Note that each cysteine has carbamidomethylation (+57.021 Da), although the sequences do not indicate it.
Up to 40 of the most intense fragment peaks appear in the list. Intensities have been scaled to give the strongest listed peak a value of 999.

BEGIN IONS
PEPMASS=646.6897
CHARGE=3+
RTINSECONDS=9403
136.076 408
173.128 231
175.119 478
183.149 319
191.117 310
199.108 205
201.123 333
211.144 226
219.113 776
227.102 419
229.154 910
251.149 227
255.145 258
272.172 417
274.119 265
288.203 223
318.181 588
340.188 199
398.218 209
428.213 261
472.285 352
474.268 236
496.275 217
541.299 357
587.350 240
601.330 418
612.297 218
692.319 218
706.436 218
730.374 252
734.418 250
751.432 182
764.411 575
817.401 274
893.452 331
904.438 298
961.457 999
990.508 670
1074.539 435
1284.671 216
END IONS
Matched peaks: 175.119 = y1 +R, 272.172 = y2 +P, 472.285 = y4 +SI, 601.330 = y5 +E, 730.374 = y6 +E, 817.401 = y7 +S, 904.438 = y8 +S, 961.457 = y9 +G, 1074.539 = y10 +L, 1284.671 = y12 +PI, 428.213 = b4, 541.299 = b5 +L, 751.432 = b7 +LP, 255.145 = y2-NH3, 734.418 = b7-NH3
ID: IAENLLPILGSSEESIPR (99%)
Chemical formula: C85H144N22O29
Calculated monoisotopic mass: 1937.0470 Da
Precursor error: +0.2 ppm
Intensity explained: 38%
Bond coverage: 13 of 17
Organism: Schistosoma mansoni
Neutral mass: 1937.047 Da

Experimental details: The sample was obtained from Schistosoma mansoni. Enzymatic digestion was performed using trypsin.